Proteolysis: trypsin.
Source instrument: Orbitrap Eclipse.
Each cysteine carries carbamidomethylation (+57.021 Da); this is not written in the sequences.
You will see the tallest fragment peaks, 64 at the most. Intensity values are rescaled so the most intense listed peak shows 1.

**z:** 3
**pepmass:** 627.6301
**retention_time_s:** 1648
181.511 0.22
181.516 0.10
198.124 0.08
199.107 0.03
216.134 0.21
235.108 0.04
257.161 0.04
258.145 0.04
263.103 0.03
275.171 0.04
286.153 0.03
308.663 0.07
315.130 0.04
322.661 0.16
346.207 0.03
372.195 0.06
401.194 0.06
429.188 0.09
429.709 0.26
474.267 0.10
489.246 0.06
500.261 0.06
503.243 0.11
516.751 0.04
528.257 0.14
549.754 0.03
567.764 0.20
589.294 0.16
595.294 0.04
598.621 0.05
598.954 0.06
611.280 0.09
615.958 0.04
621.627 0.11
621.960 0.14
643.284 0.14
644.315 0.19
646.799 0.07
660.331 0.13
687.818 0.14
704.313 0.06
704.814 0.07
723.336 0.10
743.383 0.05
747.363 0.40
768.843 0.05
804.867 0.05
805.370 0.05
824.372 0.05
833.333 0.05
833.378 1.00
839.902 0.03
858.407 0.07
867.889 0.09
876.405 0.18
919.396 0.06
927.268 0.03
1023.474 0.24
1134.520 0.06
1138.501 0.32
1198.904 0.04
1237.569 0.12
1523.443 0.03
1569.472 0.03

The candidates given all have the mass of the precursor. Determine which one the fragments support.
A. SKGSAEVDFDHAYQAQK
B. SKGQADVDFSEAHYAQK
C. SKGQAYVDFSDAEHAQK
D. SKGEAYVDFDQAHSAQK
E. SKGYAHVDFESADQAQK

E fits best. Matched b and y ions stand at 8 for A, 7 for B, 6 for C, 6 for D and 28 for E.

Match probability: 99%
Peak annotations: b2-H2O = 198.124; b2-NH3 = 199.107; b2 = 216.134; int YA = 235.108; y2-H2O = 257.161; y2-NH3 = 258.145; int DF = 263.103; y2 = 275.171; int ADQ = 315.130; b6^2 = 322.661; y3 = 346.207; b7^2 = 372.195; int GYAH = 429.188; b8^2 = 429.709; y4 = 474.267; b5-H2O = 489.246; b9^2 = 503.243; b10^2 = 567.764; y5 = 589.294; y16^3 = 598.621; y16^3 iso1 = 598.954; b11^2 = 611.280; prec-H2O^3 = 621.627; prec-NH3^3 = 621.960; b6 = 644.315; b12^2 = 646.799; y6 = 660.331; y12^2 = 687.818; b13^2 = 704.313; b13^2 iso1 = 704.814; y13^2 = 723.336; b7 = 743.383; y7 = 747.363; y14^2 = 804.867; y14^2 iso1 = 805.370; y15-H2O^2 = 824.372; y15^2 = 833.378; b8 = 858.407; b16^2 = 867.889; y8 = 876.405; y9 = 1023.474; b10 = 1134.520; y10 = 1138.501; y11 = 1237.569